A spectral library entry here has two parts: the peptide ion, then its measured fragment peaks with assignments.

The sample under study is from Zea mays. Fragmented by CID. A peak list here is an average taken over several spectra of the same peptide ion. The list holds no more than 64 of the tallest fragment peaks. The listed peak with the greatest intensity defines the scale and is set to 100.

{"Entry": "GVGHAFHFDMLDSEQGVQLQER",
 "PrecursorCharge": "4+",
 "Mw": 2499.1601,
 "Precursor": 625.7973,
 "peakList": [[415.1873, 6, "y3-NH3"], [422.2075, 5, "b5"], [432.2130, 22, "y3"], [484.7144, 18, "b9(2+)"], [536.2354, 4], [545.2952, 47, "y4"], [550.2338, 15, "b10(2+)"], [569.2744, 5, "b6"], [592.7762, 5], [606.7748, 11, "b11(2+)"], [656.3271, 27, "y5-NH3"], [664.2876, 40, "b12(2+)"], [673.3527, 100, "y5"], [678.3373, 4, "a7"], [698.7985, 21, "b13-H2O(2+)"], [706.3307, 10, "b7"], [707.8040, 26, "b13(2+)"], [758.3251, 7], [763.3202, 13, "b14-H2O(2+)"], [772.3253, 16, "b14(2+)"], [772.4213, 15, "y6"], [780.8380, 7], [812.4148, 8, "y7-NH3"], [829.4407, 48, "y7"], [836.3538, 8, "b15(2+)"], [853.3988, 7, "b8"], [855.8588, 4, "b16-H2O(2+)"], [856.3545, 7, "b16-NH3(2+)"], [864.8638, 17, "b16(2+)"], [940.4718, 6, "y8-NH3"], [957.4991, 9, "y8"], [968.4253, 7, "b9"], [1099.4630, 6, "b10"]]}
Estimated confidence: confident, 99%